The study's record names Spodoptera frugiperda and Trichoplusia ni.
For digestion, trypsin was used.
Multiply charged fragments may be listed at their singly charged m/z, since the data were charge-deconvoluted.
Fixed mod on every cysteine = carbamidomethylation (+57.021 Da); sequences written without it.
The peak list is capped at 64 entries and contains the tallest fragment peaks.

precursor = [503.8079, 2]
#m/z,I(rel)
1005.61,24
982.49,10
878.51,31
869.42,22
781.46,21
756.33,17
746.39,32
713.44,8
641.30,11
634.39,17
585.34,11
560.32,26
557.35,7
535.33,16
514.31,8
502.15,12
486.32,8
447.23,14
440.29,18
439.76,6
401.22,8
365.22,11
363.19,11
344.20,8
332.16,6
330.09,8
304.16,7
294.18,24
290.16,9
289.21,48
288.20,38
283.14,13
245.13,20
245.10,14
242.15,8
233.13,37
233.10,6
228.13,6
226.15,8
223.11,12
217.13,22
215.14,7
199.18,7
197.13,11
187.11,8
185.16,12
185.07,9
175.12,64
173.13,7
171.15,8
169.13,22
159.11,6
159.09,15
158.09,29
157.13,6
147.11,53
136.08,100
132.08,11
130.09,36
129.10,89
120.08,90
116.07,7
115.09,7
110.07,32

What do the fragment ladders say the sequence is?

Taking the precursor at m/z 503.8079 with its charge of 2+, we get a neutral mass of 1005.601 Da.

In the y series, reading runs from the C-terminus and begins at water plus a proton (19.018):
y1 147.11: +128.09 = K
y2 294.18: +147.07 = F
y3 365.22: +71.04 = A
y5 535.33: +170.11 = maybe A + V, or G + L/I; order not shown
y6 634.39: +99.06 = V
y7 781.46: +147.07 = F
y8 878.51: +97.05 = P
Final y -> MH+: 128.10 = K

For the b series, read from the N-terminus and start from a proton (1.007):
b2 226.15: +225.14 = maybe K + P; order not shown
b ion 713.44: +487.29 = an unread stretch
From the last b ion up to MH+ less water: 275.16 = maybe F + K; order not shown

These steps get as far as KPFV<170.11>AFK, leaving the gaps open.

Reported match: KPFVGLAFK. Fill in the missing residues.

170.11 = GL (calculated 170.106)
Calculated mass 1005.601 Da; observed 1005.601 Da.

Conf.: 0.99
What each peak is: 120.08 [imm(F)] | 129.10 [y1-H2O] | 147.11 [y1] | 130.09 [y1-NH3] | 878.51 [y8] | 294.18 [y2] | 781.46 [y7] | 634.39 [y6] | 535.33 [y5] | 365.22 [y3] | 585.34 [int PFVGLA] | 226.15 [b2] | 713.44 [b7] | 344.20 [int PFV] | 242.15 [int GLA] | 401.22 [int PFVG] | 304.16 [int FVG] | 228.13 [b4-NH3++] | 439.76 [y8++]